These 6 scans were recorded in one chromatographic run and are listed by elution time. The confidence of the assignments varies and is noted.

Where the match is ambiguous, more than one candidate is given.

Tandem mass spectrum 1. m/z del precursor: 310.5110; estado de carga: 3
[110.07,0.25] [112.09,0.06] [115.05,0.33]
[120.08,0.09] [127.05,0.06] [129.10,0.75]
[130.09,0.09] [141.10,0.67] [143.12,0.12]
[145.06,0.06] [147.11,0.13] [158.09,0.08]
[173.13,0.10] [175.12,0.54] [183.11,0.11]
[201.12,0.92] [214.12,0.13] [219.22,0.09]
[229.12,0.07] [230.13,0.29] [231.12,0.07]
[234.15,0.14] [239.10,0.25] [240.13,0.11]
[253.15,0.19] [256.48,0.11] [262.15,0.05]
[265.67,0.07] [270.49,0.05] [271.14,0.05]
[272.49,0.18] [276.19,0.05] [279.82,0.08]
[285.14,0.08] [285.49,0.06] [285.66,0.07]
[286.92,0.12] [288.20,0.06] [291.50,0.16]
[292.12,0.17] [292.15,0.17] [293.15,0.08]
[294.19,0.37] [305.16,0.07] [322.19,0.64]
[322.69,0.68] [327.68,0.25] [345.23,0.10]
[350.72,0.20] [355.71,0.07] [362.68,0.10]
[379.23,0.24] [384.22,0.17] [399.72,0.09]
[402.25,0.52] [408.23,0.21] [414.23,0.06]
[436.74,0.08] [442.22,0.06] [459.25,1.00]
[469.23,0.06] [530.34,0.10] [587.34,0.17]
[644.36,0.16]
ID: unidentified

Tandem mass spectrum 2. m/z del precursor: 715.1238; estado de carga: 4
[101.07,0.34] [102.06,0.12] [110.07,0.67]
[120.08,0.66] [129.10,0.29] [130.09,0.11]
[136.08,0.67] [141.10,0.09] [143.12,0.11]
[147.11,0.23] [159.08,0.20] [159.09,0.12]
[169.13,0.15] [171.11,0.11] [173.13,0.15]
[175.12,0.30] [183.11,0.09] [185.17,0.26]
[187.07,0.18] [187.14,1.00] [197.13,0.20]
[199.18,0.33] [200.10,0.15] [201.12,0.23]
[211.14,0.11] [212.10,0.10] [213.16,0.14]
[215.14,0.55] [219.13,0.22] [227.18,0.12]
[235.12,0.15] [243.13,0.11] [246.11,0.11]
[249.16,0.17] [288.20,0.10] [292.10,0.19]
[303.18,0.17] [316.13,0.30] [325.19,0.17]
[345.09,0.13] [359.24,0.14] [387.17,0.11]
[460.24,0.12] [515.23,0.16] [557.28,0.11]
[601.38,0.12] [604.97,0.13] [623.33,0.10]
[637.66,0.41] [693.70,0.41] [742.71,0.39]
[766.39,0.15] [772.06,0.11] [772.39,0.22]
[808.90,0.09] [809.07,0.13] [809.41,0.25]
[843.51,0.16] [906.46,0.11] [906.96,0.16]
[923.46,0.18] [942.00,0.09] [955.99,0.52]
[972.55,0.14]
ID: TGSAPHLTHHTLHNIHGVPAM[+15.9949]AQLTLS [80%]
Fragment assignments: 101.07 (imm. Q) | 110.07 (imm. H) | 159.08 (b2) | 201.12 (y2-H2O) | 219.13 (y2) | 246.11 (b3) | 316.13 (internal PAM[+15.9949]) | 325.19 (internal GVPA) | 387.17 (internal PAM[+15.9949]A) | 515.23 (internal PAM[+15.9949]AQ) | 637.66 (b18+++) | 693.70 (b20+++) | 742.71 (b21+++) | 766.39 (b22+++) | 809.07 (b23+++) | 809.41 (b15++) | 906.46 (b17++) | 906.96 (b17++ isotope) | 955.99 (b18++)

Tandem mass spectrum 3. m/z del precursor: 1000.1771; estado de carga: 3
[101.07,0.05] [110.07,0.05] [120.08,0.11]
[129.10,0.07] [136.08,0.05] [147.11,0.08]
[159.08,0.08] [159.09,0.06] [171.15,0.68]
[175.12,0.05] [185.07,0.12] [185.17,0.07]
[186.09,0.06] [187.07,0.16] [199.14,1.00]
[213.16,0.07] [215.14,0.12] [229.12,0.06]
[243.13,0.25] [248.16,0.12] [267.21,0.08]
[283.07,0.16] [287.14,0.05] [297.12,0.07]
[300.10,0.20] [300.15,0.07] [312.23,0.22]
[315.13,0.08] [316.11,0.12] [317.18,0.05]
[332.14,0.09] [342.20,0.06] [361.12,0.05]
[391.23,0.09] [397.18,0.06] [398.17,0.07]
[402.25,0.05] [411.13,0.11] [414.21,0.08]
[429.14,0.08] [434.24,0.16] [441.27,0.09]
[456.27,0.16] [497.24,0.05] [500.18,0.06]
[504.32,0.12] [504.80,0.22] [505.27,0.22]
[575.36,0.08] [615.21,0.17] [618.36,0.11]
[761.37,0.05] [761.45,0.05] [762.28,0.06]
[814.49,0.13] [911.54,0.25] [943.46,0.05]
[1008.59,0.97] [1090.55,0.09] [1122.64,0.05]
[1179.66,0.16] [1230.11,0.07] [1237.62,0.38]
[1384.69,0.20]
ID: VVIEGQTVDFQC[+57.0215]EAK[+114.0429]GNPPPVIAWTK picked at isotope +1 [95%]
Fragment assignments: 101.07 (imm. Q) | 120.08 (imm. F) | 129.10 (y1-H2O) | 147.11 (y1) | 159.08 (internal EG-CO) | 159.09 (imm. W) | 171.15 (a2) | 185.17 (internal VI-CO) | 186.09 (internal GQ) | 187.07 (internal EG) | 199.14 (b2) | 213.16 (internal VI) | 215.14 (internal IE-CO) | 243.13 (internal IE) | 248.16 (y2) | 287.14 (internal GQT) | 297.12 (internal EGQ-H2O) | 300.15 (internal IEG) | 312.23 (b3) | 315.13 (internal EGQ) | 342.20 (internal VIE) | 361.12 (internal C[+57.0215]EA) | 391.23 (internal PPPV) | 414.21 (internal K[+114.0429]GN) | 434.24 (y3) | 441.27 (b4) | 456.27 (y8++) | 504.32 (internal PPPVI) | 504.80 (y9++) | 575.36 (internal PPPVIA) | 618.36 (y5) | 814.49 (y7) | 911.54 (y8) | 1008.59 (y9) | 1122.64 (y10) | 1179.66 (y11)

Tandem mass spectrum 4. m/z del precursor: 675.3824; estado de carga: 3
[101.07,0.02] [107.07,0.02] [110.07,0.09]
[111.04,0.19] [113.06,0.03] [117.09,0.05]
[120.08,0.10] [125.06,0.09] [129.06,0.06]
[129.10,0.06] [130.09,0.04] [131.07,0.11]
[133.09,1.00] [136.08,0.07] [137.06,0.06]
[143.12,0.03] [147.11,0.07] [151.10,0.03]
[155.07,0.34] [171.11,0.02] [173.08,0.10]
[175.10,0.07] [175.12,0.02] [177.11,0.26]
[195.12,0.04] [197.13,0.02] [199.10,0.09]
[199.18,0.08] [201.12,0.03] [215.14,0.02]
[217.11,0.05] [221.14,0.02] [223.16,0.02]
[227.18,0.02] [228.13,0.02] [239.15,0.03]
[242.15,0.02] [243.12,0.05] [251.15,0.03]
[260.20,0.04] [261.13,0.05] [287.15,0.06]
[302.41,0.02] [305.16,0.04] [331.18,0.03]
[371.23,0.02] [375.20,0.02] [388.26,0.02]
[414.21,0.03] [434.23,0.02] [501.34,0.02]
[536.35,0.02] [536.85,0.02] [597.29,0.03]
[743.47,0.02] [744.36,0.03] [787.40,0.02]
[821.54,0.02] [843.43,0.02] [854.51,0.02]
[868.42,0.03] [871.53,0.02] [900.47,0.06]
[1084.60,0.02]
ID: APK[+114.0429]DQVDIAVQELLQLK picked at isotope +2 [90%]
Fragment assignments: 101.07 (imm. Q) | 129.10 (y1-H2O) | 130.09 (y1-NH3) | 147.11 (y1) | 260.20 (y2) | 371.23 (y3-NH3) | 388.26 (y3) | 501.34 (y4) | 743.47 (y6) | 854.51 (y7-NH3) | 868.42 (b7) | 871.53 (y7)

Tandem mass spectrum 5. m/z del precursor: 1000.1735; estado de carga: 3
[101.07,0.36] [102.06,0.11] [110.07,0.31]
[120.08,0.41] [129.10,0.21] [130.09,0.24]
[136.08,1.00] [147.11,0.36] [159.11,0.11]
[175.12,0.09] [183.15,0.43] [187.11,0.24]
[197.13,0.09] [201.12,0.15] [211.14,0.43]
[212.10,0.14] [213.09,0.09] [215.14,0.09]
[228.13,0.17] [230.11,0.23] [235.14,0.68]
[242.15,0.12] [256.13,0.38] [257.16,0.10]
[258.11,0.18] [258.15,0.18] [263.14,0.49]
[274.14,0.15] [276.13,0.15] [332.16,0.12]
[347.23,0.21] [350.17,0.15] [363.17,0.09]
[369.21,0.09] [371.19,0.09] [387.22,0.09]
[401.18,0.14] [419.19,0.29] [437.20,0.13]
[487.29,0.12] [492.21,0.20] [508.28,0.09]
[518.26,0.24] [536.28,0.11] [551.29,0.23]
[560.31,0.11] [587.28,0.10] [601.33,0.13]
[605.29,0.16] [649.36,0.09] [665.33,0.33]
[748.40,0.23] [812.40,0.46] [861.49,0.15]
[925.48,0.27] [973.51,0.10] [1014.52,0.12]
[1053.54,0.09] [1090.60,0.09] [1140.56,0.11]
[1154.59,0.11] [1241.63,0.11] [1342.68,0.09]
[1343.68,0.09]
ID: YVSSVLSFQEISSVQTSTQLFNGM[+15.9949]TVK picked at isotope +2 [98%]
Fragment assignments: 101.07 (imm. Q) | 102.06 (imm. E) | 120.08 (imm. F) | 129.10 (y1-H2O) | 130.09 (y1-NH3) | 136.08 (imm. Y) | 147.11 (y1) | 159.11 (internal VS-CO) | 187.11 (internal VS) | 201.12 (internal LS) | 212.10 (internal QT-H2O) | 228.13 (internal VQ) | 230.11 (internal QT) | 235.14 (a2) | 242.15 (internal QL) | 256.13 (internal VSS-H2O) | 258.11 (internal QE) | 263.14 (b2) | 274.14 (internal VSS) | 276.13 (internal FQ) | 332.16 (b3-H2O) | 347.23 (y3) | 350.17 (b3) | 363.17 (internal SFQ) | 371.19 (internal QEI) | 387.22 (internal SSVL) | 419.19 (b4-H2O) | 437.20 (b4) | 487.29 (y5-CH4SO) | 492.21 (internal SFQE) | 508.28 (a5) | 518.26 (b5-H2O) | 536.28 (b5) | 551.29 (y5) | 601.33 (y6-CH4SO) | 649.36 (b6) | 665.33 (y6) | 748.40 (y7-CH4SO) | 812.40 (y7) | 861.49 (y8-CH4SO) | 925.48 (y8) | 1053.54 (y9) | 1140.56 (b10) | 1154.59 (y10) | 1241.63 (y11) | 1342.68 (y12) | 1343.68 (y12 isotope)

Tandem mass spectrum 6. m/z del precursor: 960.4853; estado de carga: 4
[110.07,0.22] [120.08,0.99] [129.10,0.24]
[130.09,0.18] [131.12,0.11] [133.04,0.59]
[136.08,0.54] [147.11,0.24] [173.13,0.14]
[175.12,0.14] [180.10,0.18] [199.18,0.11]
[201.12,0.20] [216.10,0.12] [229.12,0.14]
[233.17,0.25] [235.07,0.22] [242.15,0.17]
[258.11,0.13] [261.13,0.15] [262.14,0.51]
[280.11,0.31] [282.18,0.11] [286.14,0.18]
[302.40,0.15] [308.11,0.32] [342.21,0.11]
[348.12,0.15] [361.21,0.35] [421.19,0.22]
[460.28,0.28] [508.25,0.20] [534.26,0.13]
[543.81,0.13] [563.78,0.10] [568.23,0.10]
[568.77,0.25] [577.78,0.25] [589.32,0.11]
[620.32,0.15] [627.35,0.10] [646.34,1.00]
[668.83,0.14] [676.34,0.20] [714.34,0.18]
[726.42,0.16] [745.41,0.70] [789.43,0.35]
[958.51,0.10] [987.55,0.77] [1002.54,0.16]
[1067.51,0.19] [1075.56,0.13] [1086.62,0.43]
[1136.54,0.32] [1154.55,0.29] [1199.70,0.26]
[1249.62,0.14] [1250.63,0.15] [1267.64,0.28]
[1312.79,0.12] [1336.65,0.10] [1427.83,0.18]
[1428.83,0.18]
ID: IQEHPAIYDSIC[+57.0215]FIM[+15.9949]SSSTNVDLLVK[+114.0429]VGEVVDK picked at isotope +2 [98%]
Fragment assignments: 110.07 (imm. H) | 120.08 (imm. F) | 129.10 (y1-H2O) | 130.09 (y1-NH3) | 133.04 (imm. C(cam)) | 136.08 (imm. Y) | 147.11 (y1) | 173.13 (internal SI-CO) | 201.12 (internal SI) | 216.10 (internal TN) | 229.12 (internal DL) | 235.07 (internal M[+15.9949]S) | 242.15 (b2) | 258.11 (internal QE) | 261.13 (internal IM[+15.9949]) | 262.14 (y2) | 280.11 (internal C[+57.0215]F-CO) | 282.18 (internal PAI) | 286.14 (internal VGE) | 308.11 (internal C[+57.0215]F) | 342.21 (internal VK[+114.0429]) | 361.21 (y3) | 421.19 (internal IC[+57.0215]F) | 460.28 (y4) | 508.25 (b4) | 534.26 (b9++) | 543.81 (y9++) | 568.23 (internal C[+57.0215]FIM[+15.9949]) | 568.77 (b10-H2O++) | 577.78 (b10++) | 589.32 (y5) | 646.34 (y6) | 676.34 (b6) | 714.34 (b12++) | 745.41 (y7) | 789.43 (b7) | 987.55 (y8) | 1067.51 (b9) | 1075.56 (y19++) | 1086.62 (y9) | 1136.54 (b10-H2O) | 1154.55 (b10) | 1199.70 (y10) | 1249.62 (b11-H2O) | 1250.63 (b11-H2O isotope) | 1267.64 (b11) | 1312.79 (y11)

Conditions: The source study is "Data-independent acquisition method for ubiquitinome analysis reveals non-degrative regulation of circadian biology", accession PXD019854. Source organism: Homo sapiens. Digested with trypsin. Precursors were fragmented using HCD; instrument: Q Exactive.